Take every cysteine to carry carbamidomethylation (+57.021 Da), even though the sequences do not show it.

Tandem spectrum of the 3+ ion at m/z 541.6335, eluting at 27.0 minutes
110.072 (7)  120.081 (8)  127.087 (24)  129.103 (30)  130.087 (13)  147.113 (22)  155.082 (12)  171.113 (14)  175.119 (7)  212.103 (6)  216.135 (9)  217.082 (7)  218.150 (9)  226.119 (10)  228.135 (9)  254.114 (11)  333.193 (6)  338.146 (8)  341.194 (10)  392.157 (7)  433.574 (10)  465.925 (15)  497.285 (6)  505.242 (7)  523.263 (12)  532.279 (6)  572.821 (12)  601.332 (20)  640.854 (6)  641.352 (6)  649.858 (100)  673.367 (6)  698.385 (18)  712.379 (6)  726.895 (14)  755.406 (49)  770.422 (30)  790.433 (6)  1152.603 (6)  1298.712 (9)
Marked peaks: 127.087 internal-GP-CO, 129.103 y1-H2O, 130.087 y1-NH3, 147.113 y1, 155.082 internal-GP, 171.113 b2, 212.103 internal-GGP, 218.150 y2, 228.135 b3, 465.925 y14^3+, 601.332 y12^2+, 640.854 y13-H2O^2+, 641.352 y13-H2O^2+ 13C, 649.858 y13^2+, 698.385 y14^2+, 726.895 y15^2+, 755.406 y16^2+, 790.433 y8, 1298.712 y13
Putative IDs:
  LGGPPGPTRPLTSSSAK 0.99
Chemical formula: C70H119N21O23
Calculated monoisotopic mass: 1621.8788 Da
Precursor mass error: -0.1 ppm
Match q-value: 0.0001
Protein: Tether containing UBX domain for GLUT4 (ASPSCR1, Q9BZE9)
Taxon: Homo sapiens
Precursor neutral mass: 1621.879 Da
Residues whose order the peaks leave open: G6-R9, P10-S15

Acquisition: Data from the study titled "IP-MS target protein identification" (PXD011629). Recorded for this sample: material: SDS-PAGE gel band of immunoprecipitate; treatment: immunoprecipitation with monoclonal antibody; extract: antibody pull-down, in-gel digest. The proteins underwent trypsin digestion. The spectra were recorded with HCD fragmentation.